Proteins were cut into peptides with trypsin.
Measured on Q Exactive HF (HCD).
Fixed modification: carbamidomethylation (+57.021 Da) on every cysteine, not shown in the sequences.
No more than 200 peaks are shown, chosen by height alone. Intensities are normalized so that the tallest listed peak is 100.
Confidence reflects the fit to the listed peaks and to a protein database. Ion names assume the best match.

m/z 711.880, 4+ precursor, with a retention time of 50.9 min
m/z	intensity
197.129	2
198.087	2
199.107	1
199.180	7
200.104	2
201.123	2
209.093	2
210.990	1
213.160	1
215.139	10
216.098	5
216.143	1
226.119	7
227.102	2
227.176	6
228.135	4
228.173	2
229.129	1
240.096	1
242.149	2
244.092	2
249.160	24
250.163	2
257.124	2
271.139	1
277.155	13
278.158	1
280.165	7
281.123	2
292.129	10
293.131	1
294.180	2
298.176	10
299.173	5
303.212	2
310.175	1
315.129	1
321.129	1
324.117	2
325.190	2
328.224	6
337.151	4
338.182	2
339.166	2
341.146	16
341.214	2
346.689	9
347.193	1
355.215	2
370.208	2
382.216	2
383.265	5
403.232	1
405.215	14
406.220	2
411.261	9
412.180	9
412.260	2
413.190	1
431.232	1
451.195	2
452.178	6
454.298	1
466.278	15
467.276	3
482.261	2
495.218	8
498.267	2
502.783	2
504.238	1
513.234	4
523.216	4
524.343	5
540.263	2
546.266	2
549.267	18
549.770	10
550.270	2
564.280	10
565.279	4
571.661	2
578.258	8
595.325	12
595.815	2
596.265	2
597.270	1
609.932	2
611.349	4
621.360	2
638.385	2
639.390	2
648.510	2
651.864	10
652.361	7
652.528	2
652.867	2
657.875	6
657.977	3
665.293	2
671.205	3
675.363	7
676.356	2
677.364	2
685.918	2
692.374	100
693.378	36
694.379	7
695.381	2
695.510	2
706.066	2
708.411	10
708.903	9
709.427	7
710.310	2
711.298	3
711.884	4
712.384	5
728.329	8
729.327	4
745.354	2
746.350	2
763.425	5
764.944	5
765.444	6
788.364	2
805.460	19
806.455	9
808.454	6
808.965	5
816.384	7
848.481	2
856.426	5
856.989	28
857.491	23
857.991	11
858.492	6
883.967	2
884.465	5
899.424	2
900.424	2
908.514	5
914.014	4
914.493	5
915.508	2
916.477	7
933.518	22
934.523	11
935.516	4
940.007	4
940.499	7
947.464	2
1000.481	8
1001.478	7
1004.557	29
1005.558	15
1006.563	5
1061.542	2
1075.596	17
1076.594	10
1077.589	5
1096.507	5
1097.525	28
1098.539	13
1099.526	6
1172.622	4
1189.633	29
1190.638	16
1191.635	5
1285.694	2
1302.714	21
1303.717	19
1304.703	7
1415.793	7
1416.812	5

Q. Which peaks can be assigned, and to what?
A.
ion	m/z
internal TN-H2O	198.087
internal PE-CO	199.107
internal LI-CO	199.180
internal AQ	200.104
internal SL	201.123
internal PE-H2O	209.093
internal TN	216.098
internal QP	226.119
internal PE	227.102
internal LI	227.176
internal LN	228.135
internal QI	242.149
internal QD	244.092
a(2)	249.160
a(2) isotope	250.163
internal NAA	257.124
internal AAQ	271.139
b(2)	277.155
b(2) isotope	278.158
internal PSL-H2O	280.165
internal YQ	292.129
internal YQ isotope	293.131
internal PSL	298.176
internal LNA	299.173
y(2)	303.212
internal QDA	315.129
y(5)-NH3++	338.182
internal PQD	341.146
y(5)++	346.689
y(5)++ isotope	347.193
internal LNAA	370.208
y(6)++	403.232
b(3)	405.215
b(3) isotope	406.220
internal PSLI	411.261
internal ILNA	412.260
y(3)	466.278
y(3) isotope	467.276
y(8)++	502.783
internal PQDAT	513.234
internal PSLIL	524.343
internal PEYR	546.266
y(15)+++	571.661
y(4)	595.325
internal PSLILN	638.385
y(11)++	651.864
y(11)++ isotope	652.361
y(11)++ 2nd isotope	652.867
y(5)	692.374
y(5) isotope	693.378
y(5) 2nd isotope	694.379
y(5) 3rd isotope	695.381
y(12)++	708.411
precursor++++	711.884
b(6)-NH3	728.329
b(6)-NH3 isotope	729.327
b(6)	745.354
y(13)++	764.944
y(13)++ isotope	765.444
y(6)	805.460
y(14)++	808.454
b(7)	816.384
y(15)-NH3++	848.481
y(15)++	856.989
y(15)++ isotope	857.491
y(15)++ 2nd isotope	857.991
y(15)++ 3rd isotope	858.492
b(8)-H2O	899.424
b(8)-H2O isotope	900.424
y(16)++	914.014
y(7)-H2O	915.508
y(7)-NH3	916.477
y(7)	933.518
y(7) isotope	934.523
b(9)-H2O	1000.481
b(9)-H2O isotope	1001.478
y(8)	1004.557
y(8) isotope	1005.558
y(8) 2nd isotope	1006.563
y(9)	1075.596
y(9) isotope	1076.594
y(9) 2nd isotope	1077.589
y(10)-NH3	1172.622
y(10)	1189.633
y(10) isotope	1190.638
y(10) 2nd isotope	1191.635
y(11)-NH3	1285.694
y(11)	1302.714
y(11) isotope	1303.717
y(12)	1415.793

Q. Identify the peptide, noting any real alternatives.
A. LYQPQDATTNPSLILNAAQIPEYRK
Confidence in the match: 0.99
Other contenders: -